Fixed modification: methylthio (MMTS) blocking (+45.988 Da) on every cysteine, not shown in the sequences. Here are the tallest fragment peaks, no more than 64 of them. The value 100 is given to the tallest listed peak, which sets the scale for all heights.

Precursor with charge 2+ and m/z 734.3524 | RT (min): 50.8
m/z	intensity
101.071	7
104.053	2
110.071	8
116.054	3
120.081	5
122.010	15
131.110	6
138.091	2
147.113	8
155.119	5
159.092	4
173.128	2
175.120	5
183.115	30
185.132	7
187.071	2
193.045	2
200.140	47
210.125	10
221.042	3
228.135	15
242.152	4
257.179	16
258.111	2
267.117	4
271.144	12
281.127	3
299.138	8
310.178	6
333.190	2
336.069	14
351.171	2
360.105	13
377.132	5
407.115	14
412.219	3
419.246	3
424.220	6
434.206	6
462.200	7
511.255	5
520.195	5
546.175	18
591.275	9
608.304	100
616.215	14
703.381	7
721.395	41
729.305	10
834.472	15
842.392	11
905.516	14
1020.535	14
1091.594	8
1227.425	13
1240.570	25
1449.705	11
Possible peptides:
- QVCADAILPSNYK (99%)
Formula: C63H102N16O20S2 | Neutral mass: 1466.690 Da | Termini: one end was not made by the enzyme | Order not shown by the fragments: Q1-V2
Explained peaks: [(101.071, "a1"), (147.113, "y1"), (187.071, "int. AD"), (193.045, "int. CA-CO"), (200.140, "a2"), (210.125, "b2-H2O"), (221.042, "int. CA"), (228.135, "b2"), (258.111, "int. ADA"), (281.127, "int. PSN-H2O"), (299.138, "int. PSN"), (310.178, "y2"), (336.069, "int. CAD"), (360.105, "b3-NH3"), (377.132, "b3"), (412.219, "int. LPSN"), (424.220, "y3"), (462.200, "int. PSNY"), (511.255, "y4"), (546.175, "b5-NH3"), (591.275, "y5-NH3"), (608.304, "y5"), (616.215, "b6-H2O"), (703.381, "y6-H2O"), (721.395, "y6"), (729.305, "b7-H2O"), (834.472, "y7"), (842.392, "b8-H2O"), (905.516, "y8"), (1020.535, "y9"), (1091.594, "y10"), (1240.570, "y11")]

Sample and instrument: Species sampled: Acipenser baerii. Comparative proteomic study of eggs and ovarian fluid collected from the same five hormonally stimulated Siberian sturgeon females in the spawning season. The aim was to characterise the protein composition of both materials and identify differentially abundant proteins and their functions. Enzymatic digestion was performed using trypsin. Run on Orbitrap Exploris 480.